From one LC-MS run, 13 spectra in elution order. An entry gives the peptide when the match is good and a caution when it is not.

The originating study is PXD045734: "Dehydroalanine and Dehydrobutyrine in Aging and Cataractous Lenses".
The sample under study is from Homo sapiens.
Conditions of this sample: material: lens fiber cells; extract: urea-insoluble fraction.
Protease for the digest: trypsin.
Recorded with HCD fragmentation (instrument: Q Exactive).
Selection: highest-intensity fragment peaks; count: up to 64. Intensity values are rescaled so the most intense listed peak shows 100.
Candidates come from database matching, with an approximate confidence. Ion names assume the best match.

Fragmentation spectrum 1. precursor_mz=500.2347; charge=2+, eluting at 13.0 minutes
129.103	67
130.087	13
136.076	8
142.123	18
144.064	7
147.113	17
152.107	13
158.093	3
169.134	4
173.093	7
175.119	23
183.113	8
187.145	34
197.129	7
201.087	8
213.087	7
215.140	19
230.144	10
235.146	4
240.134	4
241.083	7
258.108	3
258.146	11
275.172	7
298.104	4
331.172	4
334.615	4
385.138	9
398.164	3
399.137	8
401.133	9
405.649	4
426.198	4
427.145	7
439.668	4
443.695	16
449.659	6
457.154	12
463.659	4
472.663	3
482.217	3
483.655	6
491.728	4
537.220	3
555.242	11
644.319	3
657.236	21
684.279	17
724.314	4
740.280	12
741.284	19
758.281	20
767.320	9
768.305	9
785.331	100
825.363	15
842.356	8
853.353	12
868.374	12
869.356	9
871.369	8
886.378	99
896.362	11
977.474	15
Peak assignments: y1 at 147.113 | y4 at 555.242 | y5 at 684.279 | y6 at 785.331 | y7 at 886.378 | y7^2 at 443.695 | b2 at 215.140 | b6 at 724.314 | b7 at 853.353 | y1-H2O at 129.103 | y1-NH3 at 130.087 | y2-H2O at 258.146 | y6-H2O at 767.320 | y6-NH3 at 768.305 | y7-H2O at 868.374 | y7-NH3 at 869.356 | b2-H2O at 197.129 | a2 at 187.145 | a7 at 825.363 | prec-NH3^2 at 491.728 | QE internal at 258.108
Top candidate: LTTEEQEK with a sodium ion in place of a proton (+21.982 Da); the site is not settled (0.90)

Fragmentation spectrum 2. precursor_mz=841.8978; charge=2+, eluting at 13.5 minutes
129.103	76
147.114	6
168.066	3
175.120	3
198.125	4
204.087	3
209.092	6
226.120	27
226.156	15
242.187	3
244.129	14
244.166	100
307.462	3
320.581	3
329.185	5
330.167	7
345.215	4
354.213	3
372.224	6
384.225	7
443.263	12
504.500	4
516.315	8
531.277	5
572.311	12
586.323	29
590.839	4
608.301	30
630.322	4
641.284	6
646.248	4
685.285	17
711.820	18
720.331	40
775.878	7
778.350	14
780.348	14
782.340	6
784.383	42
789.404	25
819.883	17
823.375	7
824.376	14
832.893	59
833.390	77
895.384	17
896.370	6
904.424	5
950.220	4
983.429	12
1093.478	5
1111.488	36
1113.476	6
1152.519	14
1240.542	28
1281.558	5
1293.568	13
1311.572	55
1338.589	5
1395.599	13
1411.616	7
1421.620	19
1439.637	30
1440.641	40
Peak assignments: y1 at 147.114 | y2 at 244.166 | y3 at 345.215 | y5 at 531.277 | y9 at 983.429 | y11 at 1111.488 | y12 at 1240.542 | y13 at 1311.572 | y14^2 at 720.331 | y15^2 at 784.383 | b2 at 244.129 | b3 at 372.224 | b4 at 443.263 | b5 at 572.311 | b11 at 1152.519 | b12 at 1281.558 | b12^2 at 641.284 | b13 at 1338.589 | b14 at 1439.637 | y1-H2O at 129.103 | y2-H2O at 226.156 | y4-H2O at 384.225 | y11-H2O at 1093.478 | y13-H2O at 1293.568 | y14-NH3^2 at 711.820 | y15-NH3^2 at 775.878 | b2-H2O at 226.120 | b3-H2O at 354.213 | b14-H2O at 1421.620 | prec-H2O^2 at 832.893 | prec-NH3^2 at 833.390 | KAE internal at 329.185 | b14+i at 1440.641
Top candidate: DKKAEGAATEEEGTPK with a sodium ion in place of a proton (+21.982 Da) (unlocalised) (0.90)

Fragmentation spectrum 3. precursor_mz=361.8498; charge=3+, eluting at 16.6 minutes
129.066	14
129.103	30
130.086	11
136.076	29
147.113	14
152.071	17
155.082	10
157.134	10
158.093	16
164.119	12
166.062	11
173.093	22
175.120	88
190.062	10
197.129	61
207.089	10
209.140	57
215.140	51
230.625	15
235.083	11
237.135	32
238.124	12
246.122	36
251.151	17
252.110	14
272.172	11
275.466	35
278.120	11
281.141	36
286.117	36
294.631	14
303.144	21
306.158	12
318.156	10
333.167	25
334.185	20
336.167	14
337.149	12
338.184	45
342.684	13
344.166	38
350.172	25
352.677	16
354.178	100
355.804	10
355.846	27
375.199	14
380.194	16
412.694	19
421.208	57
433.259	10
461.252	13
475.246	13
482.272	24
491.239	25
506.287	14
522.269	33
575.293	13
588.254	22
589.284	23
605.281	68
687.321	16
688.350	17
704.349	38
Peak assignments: y1 at 175.120 | y2 at 338.184 | y3 at 491.239 | y3^2 at 246.122 | y4 at 605.281 | y4^2 at 303.144 | y5 at 704.349 | y5^2 at 352.677 | y6^2 at 421.208 | y6^3 at 281.141 | b3 at 380.194 | y1-NH3 at 158.093 | y4-NH3 at 588.254 | y4-NH3^2 at 294.631 | y5-NH3 at 687.321 | y5-NH3^2 at 344.166 | y6-NH3^2 at 412.694 | b4-H2O at 461.252 | b5-H2O at 575.293 | a2 at 215.140 | prec-H2O^3 at 355.846 | HV-CO internal at 209.140 | HV internal at 237.135 | LH internal at 251.151 | immonium Y at 136.076
Top candidate: ELHVNH(ox)YR (0.55)

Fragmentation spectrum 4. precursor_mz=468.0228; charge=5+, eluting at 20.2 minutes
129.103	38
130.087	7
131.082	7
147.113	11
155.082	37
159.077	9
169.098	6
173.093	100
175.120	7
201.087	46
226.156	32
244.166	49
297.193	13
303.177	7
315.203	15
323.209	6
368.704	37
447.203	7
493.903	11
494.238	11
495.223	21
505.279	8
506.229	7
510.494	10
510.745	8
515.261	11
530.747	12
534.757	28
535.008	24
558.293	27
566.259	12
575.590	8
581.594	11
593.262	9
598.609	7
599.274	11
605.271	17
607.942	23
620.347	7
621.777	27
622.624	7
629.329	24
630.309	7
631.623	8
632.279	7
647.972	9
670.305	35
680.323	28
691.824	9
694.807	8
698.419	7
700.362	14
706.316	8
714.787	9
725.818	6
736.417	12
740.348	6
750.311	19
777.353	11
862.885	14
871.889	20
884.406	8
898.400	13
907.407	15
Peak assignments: -
Top candidate: unidentified

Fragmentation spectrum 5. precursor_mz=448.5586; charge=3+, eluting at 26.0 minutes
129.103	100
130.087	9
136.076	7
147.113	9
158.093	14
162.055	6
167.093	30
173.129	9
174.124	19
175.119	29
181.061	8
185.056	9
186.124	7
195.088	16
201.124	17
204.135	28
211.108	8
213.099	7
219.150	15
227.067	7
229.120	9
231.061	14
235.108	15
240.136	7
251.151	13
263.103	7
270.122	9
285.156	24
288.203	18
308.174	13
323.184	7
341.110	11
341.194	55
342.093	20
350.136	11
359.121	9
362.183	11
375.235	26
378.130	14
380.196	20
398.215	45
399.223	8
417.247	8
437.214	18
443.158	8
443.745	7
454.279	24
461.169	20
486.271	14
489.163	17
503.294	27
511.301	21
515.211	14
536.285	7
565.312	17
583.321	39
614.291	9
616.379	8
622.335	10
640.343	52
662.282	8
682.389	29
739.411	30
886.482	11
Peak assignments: y1 at 147.113 | y2 at 204.135 | y3 at 341.194 | y4 at 454.279 | y5 at 583.321 | y6 at 682.389 | b2 at 285.156 | b4 at 515.211 | b5 at 662.282 | y1-NH3 at 130.087 | y2-H2O at 186.124 | y3-H2O at 323.184 | y5-H2O at 565.312 | a1 at 129.103 | IHG internal at 308.174 | QDD internal at 359.121 | EIH-H2O internal at 362.183 | DDF internal at 378.130 | EIH internal at 380.196 | EIHG internal at 437.214
Top candidate: (cam)-VQDDFVEIHGK (0.70)

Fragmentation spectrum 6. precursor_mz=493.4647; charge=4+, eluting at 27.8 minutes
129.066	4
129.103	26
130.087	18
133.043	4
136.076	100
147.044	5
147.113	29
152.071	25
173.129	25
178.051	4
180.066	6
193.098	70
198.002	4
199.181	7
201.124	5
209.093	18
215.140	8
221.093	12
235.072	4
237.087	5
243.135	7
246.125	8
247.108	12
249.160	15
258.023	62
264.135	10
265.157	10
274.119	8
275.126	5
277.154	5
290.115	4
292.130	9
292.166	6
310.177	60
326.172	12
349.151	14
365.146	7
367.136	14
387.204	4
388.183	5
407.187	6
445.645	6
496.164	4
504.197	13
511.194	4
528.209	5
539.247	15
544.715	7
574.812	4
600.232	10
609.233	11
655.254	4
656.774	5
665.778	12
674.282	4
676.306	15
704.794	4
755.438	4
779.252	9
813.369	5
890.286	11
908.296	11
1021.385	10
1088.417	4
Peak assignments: -
Top candidate: no reliable match

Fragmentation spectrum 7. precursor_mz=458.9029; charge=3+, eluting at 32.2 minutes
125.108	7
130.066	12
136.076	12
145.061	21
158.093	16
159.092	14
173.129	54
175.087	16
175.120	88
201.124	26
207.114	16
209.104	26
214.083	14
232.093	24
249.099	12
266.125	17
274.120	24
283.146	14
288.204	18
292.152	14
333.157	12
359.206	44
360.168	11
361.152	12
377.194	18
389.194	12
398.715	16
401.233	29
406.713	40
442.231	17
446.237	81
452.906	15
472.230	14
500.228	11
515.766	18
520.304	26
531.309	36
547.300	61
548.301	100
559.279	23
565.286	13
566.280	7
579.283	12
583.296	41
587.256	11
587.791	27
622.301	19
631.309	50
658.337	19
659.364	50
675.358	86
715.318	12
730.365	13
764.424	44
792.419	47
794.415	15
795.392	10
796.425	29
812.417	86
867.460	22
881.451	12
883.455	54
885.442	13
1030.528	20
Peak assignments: y1 at 175.120 | y2 at 377.194 | y4 at 547.300 | y5 at 675.358 | y6 at 812.417 | y6^2 at 406.713 | y7 at 883.455 | y7^2 at 442.231 | y8 at 1030.528 | y8^2 at 515.766 | y9^2 at 559.279 | y10^2 at 587.791 | y11^2 at 631.309 | b2 at 201.124 | y1-NH3 at 158.093 | y2-NH3 at 360.168 | y5-NH3 at 658.337 | y6-NH3 at 795.392 | y10-NH3^2 at 579.283 | y11-H2O^2 at 622.301 | a2 at 173.129 | SG internal at 145.061 | AH internal at 209.104 | SGS-H2O internal at 214.083 | SGS internal at 232.093 | HQ internal at 266.125 | immonium W at 159.092
Top candidate: LSGSFAHQGLW(ox)R (0.75)

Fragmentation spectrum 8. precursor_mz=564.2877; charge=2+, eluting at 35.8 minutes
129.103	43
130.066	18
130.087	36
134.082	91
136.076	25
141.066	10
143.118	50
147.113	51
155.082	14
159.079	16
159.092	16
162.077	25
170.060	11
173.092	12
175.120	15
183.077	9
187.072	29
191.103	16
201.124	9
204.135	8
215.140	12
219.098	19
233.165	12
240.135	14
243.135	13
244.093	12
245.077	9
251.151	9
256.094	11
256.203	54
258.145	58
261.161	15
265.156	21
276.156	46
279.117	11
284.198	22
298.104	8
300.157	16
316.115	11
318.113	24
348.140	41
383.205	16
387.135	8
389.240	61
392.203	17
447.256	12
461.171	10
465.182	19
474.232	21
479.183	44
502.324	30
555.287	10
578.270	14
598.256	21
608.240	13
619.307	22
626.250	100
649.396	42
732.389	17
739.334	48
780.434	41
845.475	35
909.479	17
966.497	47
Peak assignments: y1 at 147.113 | y2 at 276.156 | y3 at 389.240 | y4 at 502.324 | b5 at 626.250 | b6 at 739.334 | y1-H2O at 129.103 | y1-NH3 at 130.087 | y2-H2O at 258.145 | b5-H2O at 608.240 | a5 at 598.256 | prec-H2O^2 at 555.287
Top candidate: MELITILEK and a calcium ion in place of two protons (+37.947 Da), position not fixed by the fragments (0.90)

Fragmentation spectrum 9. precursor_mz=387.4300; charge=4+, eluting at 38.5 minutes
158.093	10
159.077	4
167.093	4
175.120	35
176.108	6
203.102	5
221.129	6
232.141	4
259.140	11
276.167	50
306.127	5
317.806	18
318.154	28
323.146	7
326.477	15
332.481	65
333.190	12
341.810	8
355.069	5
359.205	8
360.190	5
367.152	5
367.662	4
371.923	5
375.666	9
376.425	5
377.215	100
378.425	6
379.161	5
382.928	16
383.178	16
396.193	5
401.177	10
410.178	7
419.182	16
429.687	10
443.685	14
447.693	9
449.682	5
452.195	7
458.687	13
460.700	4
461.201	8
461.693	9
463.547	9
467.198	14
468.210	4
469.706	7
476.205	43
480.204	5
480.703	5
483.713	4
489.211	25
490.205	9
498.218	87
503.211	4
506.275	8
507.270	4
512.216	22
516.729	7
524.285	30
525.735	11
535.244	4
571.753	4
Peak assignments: y1 at 175.120 | y2 at 276.167 | y3 at 377.215 | y4 at 524.285 | y12^3 at 463.547 | b2 at 159.077 | b10^2 at 512.216 | y1-NH3 at 158.093 | y2-NH3 at 259.140 | y3-H2O at 359.205 | y3-NH3 at 360.190 | y4-H2O at 506.275 | b10-H2O^2 at 503.211 | prec-H2O^4 at 382.928 | prec-NH3^4 at 383.178
Top candidate: GTSDFLGLGHFTTR + a calcium ion in place of two protons (+37.947 Da) (site open) (0.40)

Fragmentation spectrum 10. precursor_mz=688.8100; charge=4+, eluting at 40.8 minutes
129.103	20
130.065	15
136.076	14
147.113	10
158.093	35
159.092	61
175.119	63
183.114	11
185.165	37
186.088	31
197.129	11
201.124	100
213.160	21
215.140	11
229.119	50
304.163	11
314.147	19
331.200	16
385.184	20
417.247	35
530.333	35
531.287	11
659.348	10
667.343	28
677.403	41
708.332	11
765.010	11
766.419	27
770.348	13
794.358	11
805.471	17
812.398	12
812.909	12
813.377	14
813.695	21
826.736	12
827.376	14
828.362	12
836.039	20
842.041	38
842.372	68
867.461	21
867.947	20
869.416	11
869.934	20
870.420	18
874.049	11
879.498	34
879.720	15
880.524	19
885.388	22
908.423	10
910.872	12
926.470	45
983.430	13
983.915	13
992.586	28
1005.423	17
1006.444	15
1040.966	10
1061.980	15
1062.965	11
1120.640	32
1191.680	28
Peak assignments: y1 at 175.119 | y2 at 304.163 | y3 at 417.247 | y4 at 530.333 | y5 at 677.403 | y6 at 805.471 | y16^2 at 1005.423 | y17^2 at 1061.980 | y18^3 at 770.348 | y21^3 at 842.041 | b2 at 229.119 | y1-NH3 at 158.093 | a2 at 201.124 | GQQ internal at 314.147 | immonium Y at 136.076 | immonium W at 159.092 | y21^3+i at 842.372
Top candidate: VESGAWIGYEHTSFC(cam)GQQFILER plus a calcium ion in place of two protons (+37.947 Da), site not determined (0.40)

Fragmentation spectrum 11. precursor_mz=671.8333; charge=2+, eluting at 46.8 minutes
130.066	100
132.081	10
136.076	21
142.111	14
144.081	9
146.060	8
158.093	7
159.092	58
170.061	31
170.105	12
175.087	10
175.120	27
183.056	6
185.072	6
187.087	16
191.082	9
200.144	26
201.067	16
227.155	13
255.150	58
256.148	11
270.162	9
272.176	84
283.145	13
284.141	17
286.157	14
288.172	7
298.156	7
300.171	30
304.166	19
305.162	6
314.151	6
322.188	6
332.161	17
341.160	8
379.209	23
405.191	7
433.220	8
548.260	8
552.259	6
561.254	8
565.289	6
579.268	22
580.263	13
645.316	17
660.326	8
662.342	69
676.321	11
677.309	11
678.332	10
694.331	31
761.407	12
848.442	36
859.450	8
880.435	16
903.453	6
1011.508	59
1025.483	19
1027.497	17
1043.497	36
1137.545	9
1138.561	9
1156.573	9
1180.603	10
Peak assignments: -
Top candidate: unknown

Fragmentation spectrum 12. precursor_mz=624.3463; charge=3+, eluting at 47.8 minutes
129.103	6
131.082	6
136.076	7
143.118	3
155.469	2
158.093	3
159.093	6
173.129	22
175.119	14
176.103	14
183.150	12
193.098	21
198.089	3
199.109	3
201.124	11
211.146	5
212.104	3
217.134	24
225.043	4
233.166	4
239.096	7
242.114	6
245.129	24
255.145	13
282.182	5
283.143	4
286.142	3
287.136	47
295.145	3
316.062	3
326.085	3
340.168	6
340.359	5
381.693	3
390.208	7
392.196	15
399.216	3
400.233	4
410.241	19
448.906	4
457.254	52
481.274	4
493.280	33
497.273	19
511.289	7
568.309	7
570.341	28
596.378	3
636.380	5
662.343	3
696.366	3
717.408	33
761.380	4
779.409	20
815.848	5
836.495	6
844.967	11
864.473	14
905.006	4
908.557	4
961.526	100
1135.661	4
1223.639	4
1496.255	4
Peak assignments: y1 at 175.119 | y4 at 400.233 | y5 at 457.254 | y6 at 570.341 | y7 at 717.408 | y8 at 864.473 | y9 at 961.526 | y9^2 at 481.274 | b2 at 287.136 | b4 at 497.273 | b5 at 568.309 | b6 at 696.366 | y1-NH3 at 158.093 | y2-NH3 at 255.145 | b7-H2O at 779.409 | a1 at 131.082 | PL-CO internal at 183.150 | PL internal at 211.146 | PF-CO internal at 217.134 | PF internal at 245.129 | PLA internal at 282.182 | GGAP internal at 283.143 | FF internal at 295.145 | PFF internal at 392.196 | QPLA internal at 410.241 | PLAQT internal at 511.289
Top candidate: (cam)-TQPLAQTLPFFLGGAPR (0.70)

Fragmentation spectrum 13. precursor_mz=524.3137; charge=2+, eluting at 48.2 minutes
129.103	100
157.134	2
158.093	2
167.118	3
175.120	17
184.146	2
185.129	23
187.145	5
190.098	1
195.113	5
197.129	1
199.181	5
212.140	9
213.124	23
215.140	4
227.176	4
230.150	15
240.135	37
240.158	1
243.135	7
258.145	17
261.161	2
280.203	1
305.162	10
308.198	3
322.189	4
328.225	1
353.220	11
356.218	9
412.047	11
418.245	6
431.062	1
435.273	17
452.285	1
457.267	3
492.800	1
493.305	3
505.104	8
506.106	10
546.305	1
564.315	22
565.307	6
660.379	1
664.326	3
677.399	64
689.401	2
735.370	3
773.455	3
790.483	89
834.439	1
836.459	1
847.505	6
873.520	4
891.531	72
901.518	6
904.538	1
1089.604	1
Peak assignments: y1 at 175.120 | y2 at 322.189 | y3 at 435.273 | y4 at 564.315 | y5 at 677.399 | y6 at 790.483 | y7 at 891.531 | b2 at 258.145 | y1-NH3 at 158.093 | y2-NH3 at 305.162 | y3-NH3 at 418.245 | y4-H2O at 546.305 | y5-NH3 at 660.379 | y6-NH3 at 773.455 | b2-H2O at 240.135 | b3-H2O at 353.220 | a1 at 129.103 | a2 at 230.150 | TI-CO internal at 187.145 | TI-H2O internal at 197.129 | IL-CO internal at 199.181 | TI internal at 215.140 | IL internal at 227.176 | LE internal at 243.135 | LF internal at 261.161 | TIL internal at 328.225 | ILE internal at 356.218 | TILE internal at 457.267
Top candidate: (cam)-VTILELFR (0.90)